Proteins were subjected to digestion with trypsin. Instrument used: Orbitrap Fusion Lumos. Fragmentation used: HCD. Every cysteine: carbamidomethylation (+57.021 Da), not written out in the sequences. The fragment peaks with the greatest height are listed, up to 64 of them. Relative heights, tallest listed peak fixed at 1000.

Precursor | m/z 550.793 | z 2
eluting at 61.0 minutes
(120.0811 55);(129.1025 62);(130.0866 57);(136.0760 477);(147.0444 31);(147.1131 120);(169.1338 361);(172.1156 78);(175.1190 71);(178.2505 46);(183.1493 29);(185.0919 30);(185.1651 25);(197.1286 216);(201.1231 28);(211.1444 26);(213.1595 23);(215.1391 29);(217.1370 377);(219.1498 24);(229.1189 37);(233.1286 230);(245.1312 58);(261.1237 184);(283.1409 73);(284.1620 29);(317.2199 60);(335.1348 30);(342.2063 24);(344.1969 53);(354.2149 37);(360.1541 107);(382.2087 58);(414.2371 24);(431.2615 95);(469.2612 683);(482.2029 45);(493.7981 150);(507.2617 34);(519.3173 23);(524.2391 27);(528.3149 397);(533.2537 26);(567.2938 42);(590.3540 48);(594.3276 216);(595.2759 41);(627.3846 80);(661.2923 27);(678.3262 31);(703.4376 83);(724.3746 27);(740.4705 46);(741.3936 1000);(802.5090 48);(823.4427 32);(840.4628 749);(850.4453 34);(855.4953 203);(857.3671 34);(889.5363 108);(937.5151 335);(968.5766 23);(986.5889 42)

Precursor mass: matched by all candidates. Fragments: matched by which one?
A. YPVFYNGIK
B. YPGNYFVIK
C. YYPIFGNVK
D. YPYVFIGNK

YPVFYNGIK, listed as A. The b and y ions that match come to 10 for A, 5 for B, 3 for C and 6 for D.

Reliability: 99%
What each peak is: 120.0811 -> F immonium | 129.1025 -> y1-H2O+ | 130.0866 -> y1-NH3+ | 136.0760 -> Y immonium | 147.1131 -> y1+ | 169.1338 -> int(PV-CO) | 197.1286 -> int(PV) | 233.1286 -> a2+ | 261.1237 -> b2+ | 317.2199 -> y3+ | 335.1348 -> int(YNG) | 344.1969 -> int(PVF) | 414.2371 -> y4-NH3+ | 431.2615 -> y4+ | 469.2612 -> y8++ | 482.2029 -> int(FYNG) | 507.2617 -> b4+ | 594.3276 -> y5+ | 678.3262 -> int(PVFYNG) | 724.3746 -> y6-NH3+ | 741.3936 -> y6+ | 823.4427 -> y7-NH3+ | 840.4628 -> y7+ | 937.5151 -> y8+
Likely also present: IPSVLASVSVK [z=2] - 211.1444 -> b2+ | 519.3173 -> y5+ | 590.3540 -> y6+ | 703.4376 -> y7+ | 802.5090 -> y8+ | 889.5363 -> y9+ | 986.5889 -> y10+